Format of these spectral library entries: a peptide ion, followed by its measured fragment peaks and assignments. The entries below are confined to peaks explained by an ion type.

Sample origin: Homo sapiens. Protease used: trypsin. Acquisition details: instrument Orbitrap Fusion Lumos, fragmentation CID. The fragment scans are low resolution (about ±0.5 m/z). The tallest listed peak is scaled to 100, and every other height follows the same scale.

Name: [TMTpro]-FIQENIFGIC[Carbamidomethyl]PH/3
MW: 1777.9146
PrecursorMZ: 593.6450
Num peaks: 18
365.7 4 y6++
413.2 37 y3
414.2 5 y3 isotope
468.9 31 b5++
525.4 100 b6++
543.8 7 y9++
565.4 4 b2
583.3 28 y5
584.3 6 y5 isotope
627.4 21 b8++
684.0 57 b9++
693.5 6 b3
730.4 66 y6
731.4 24 y6 isotope
764.0 6 b10++
936.5 13 b5
937.6 5 b5 isotope
1049.7 6 b6
Chance of being right: 99%